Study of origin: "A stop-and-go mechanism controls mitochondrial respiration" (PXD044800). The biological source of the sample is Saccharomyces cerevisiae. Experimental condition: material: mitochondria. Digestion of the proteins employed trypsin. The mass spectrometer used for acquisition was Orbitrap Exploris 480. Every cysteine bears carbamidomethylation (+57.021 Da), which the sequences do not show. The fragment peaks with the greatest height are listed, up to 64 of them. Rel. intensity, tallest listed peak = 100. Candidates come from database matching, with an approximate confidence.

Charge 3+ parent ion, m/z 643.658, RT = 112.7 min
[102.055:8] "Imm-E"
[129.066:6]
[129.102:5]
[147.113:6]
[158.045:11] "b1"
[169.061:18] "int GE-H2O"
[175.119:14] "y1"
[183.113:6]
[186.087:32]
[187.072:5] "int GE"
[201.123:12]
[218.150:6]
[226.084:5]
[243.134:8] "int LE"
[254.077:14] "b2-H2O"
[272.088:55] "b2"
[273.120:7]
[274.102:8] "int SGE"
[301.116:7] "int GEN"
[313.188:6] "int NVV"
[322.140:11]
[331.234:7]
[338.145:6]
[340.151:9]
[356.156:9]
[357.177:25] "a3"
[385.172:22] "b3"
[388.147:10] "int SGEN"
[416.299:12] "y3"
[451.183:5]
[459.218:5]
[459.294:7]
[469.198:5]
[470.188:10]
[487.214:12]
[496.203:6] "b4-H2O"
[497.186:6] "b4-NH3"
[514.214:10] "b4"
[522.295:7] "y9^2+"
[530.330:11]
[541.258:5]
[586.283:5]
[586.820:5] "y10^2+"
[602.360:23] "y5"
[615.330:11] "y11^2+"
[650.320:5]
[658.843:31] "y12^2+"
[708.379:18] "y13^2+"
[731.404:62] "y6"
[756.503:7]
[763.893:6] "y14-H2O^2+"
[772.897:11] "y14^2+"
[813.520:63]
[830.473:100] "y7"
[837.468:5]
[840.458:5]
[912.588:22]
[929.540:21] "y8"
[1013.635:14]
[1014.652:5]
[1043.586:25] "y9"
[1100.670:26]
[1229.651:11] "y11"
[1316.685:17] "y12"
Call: [+27.9949]-ENLEVSGENVVEADLKR, highly likely, 85%
Modifications: formylation on the N-terminus
Theoretical neutral mass: 1927.9487 Da
Bond coverage: 14 of 16
Source protein: Cytochrome b-c1 complex subunit 2, mitochondrial (QCR2, P07257)
Protein positions: 183-199
Protein's organism: Saccharomyces cerevisiae
Measured neutral mass: 1927.952 Da
Residues the ladder does not order: A13-D14, L15-K16